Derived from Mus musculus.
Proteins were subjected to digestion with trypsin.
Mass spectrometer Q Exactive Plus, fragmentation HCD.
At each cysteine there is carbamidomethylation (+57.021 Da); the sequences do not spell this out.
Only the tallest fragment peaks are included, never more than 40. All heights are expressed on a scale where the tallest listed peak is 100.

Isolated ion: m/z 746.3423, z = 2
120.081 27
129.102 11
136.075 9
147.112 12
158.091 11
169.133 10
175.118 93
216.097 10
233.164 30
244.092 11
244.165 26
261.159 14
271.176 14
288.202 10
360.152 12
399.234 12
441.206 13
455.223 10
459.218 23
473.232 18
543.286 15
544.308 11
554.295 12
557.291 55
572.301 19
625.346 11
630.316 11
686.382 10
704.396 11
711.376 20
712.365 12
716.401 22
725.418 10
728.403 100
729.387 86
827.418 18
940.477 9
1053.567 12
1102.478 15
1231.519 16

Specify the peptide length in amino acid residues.
13 residues in total.

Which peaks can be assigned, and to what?
147.112: y1, 244.165: y2, 557.291: y5, 827.418: y8, 1102.478: y10, 1231.519: y11, 261.159: b2, 129.102: y1-H2O, 233.164: a2, 120.081: imm. F

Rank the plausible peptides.
1) IFEDCGNVPSEPK 0.99

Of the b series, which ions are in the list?
b2.

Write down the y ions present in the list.
y1, y2, y5, y8, y10 and y11.

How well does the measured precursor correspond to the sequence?
A theoretical m/z of 746.3428 puts the error at -0.7 ppm.